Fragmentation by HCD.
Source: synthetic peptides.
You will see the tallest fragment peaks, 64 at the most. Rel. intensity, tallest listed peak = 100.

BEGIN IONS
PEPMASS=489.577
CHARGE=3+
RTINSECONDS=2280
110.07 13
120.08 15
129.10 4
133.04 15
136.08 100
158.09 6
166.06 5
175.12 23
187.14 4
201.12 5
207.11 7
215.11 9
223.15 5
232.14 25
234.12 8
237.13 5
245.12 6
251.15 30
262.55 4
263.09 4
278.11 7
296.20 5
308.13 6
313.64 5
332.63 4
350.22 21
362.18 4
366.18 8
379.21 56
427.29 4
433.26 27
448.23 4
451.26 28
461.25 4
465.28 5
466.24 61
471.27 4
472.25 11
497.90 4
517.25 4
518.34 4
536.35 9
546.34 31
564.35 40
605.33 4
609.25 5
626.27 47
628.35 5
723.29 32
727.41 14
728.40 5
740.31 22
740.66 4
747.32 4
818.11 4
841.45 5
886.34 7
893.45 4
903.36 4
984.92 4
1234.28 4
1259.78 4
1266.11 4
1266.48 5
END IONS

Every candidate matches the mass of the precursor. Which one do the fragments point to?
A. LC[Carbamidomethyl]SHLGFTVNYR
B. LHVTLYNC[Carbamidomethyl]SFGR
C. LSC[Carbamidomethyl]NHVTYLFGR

Best fit: B
Matched b and y ions stand at 1 for A, 13 for B and 4 for C.

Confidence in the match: 99%
Peak identities:
- 175.12: y1
- 232.14: y2
- 379.21: y3
- 466.24: y4
- 626.27: y5
- 313.64: y5²⁺
- 740.31: y6
- 251.15: b2
- 350.22: b3
- 451.26: b4
- 564.35: b5
- 727.41: b6
- 841.45: b7
- 158.09: y1-NH3
- 215.11: y2-NH3
- 362.18: y3-NH3
- 448.23: y4-H2O
- 609.25: y5-NH3
- 723.29: y6-NH3
- 886.34: y7-NH3
- 433.26: b4-H2O
- 546.34: b5-H2O
- 223.15: a2
- 536.35: a5
- 201.12: internal-VT
- 237.13: internal-HV
- 278.11: internal-YN
- 110.07: imm. H
- 120.08: imm. F
- 133.04: imm. C(cam)
- 136.08: imm. Y